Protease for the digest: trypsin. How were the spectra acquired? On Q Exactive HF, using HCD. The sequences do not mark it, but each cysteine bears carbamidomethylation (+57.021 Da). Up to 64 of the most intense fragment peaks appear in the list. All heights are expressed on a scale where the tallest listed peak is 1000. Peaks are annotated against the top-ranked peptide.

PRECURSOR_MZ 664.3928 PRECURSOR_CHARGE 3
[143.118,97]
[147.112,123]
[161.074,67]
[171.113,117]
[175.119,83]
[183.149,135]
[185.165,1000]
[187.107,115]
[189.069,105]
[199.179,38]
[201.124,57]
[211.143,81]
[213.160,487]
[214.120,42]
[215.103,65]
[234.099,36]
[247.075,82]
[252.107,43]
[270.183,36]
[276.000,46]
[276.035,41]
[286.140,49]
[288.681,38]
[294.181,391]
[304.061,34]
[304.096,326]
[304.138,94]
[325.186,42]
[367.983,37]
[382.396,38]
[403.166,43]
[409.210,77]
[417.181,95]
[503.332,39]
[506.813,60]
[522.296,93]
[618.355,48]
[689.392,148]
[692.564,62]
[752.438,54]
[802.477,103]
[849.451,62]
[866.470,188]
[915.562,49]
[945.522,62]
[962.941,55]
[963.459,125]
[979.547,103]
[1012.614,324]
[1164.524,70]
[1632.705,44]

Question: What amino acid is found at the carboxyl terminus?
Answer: Lysine (K)

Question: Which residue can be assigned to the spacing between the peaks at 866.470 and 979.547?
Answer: The gap comes to 113.077. The residue that fits is leucine or isoleucine (L/I), residue mass 113.084.

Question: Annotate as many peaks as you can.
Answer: 147.112: y1+ +K | 503.332: y4+ +VTR | 618.355: y5+ +D | 689.392: y6+ +A | 802.477: y7+ +L | 915.562: y8+ +L | 1012.614: y9+ +P | 506.813: y9++ | 866.470: b9+ | 979.547: b10+ +I | 849.451: b9-NH3+ | 286.140: internal-ADV | 325.186: internal-PLN

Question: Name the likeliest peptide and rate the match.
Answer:
#1 KEGGLGPLNIPLLADVTRK	99%

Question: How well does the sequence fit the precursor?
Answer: From the calculated m/z, 664.3931, an error of -0.5 ppm follows.